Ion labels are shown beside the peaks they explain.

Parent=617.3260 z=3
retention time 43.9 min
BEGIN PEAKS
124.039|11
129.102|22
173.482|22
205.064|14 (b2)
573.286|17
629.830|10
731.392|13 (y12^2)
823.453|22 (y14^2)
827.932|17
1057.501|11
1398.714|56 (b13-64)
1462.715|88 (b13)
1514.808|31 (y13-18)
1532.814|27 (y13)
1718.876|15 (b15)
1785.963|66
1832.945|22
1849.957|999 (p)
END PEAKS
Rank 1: GM[+15.9949]LAPGTRRDIYDQKL
Certainty: high
Competing matches: none
Modifications: oxidation on M2
Formula: C79H132N24O25S
Calculated monoisotopic mass: 1848.9516 Da
Precursor error: +2.5 ppm
Matched intensity: 87%
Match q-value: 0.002
Protein's organism: Homo sapiens
Precursor neutral mass: 1848.956 Da
Order not fixed by the main ion series: G1-M2, P5-D13, Q14-K15

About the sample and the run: The sample comes from Homo sapiens. Sample conditions: run type: fraction series; strain: SK-N-MC expressing HLA-A*02:01; material: cells; health: Ewing sarcoma; treatment: untreated; extract: HLA class I peptides (bb7.2 immunoprecipitation); fraction: 10. Digestion protocol: none (no protease). Instrument: Orbitrap Fusion.